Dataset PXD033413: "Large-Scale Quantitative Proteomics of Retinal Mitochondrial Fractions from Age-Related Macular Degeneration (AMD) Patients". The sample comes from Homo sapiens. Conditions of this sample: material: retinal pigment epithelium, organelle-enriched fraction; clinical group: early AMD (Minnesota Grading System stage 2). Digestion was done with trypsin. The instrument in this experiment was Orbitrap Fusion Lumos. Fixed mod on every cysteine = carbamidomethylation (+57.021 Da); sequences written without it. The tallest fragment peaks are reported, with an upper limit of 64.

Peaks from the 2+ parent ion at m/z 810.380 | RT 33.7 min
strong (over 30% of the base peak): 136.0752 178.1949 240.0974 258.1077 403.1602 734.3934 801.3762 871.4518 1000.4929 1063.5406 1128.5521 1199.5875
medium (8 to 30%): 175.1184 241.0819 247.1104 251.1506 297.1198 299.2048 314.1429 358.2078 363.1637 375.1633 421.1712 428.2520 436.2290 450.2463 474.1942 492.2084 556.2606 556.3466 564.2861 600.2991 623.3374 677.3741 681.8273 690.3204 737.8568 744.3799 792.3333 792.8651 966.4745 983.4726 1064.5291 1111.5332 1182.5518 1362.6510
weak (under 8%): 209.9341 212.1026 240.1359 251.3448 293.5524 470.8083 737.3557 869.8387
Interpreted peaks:
175.1184: y1
450.2463: y3
564.2861: y4
677.3741: y5
734.3934: y6
871.4518: y7
436.2290: y7^2
1000.4929: y8
1128.5521: y9
1199.5875: y10
600.2991: y10^2
1362.6510: y11
681.8273: y11^2
258.1077: b2
421.1712: b3
492.2084: b4
983.4726: y8-NH3
1111.5332: y9-NH3
556.2606: y9-NH3^2
1182.5518: y10-NH3
240.0974: b2-H2O
241.0819: b2-NH3
403.1602: b3-H2O
474.1942: b4-H2O
801.3762: precursor-H2O^2
363.1637: internal-QYA
136.0752: Imm-Y
Match: EQYAQEHGLNFQR [high, 99%]
Monoisotopic mass: 1618.7488 Da | Backbone bonds with an ion: 10 of 12 | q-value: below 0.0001 | Neutral mass: 1618.745 Da
Probable second peptide in the scan: KAVEKPPQTEHIEL (2+), giving b3 299.2048, b4 428.2520, b5 556.3466, y9 1063.5406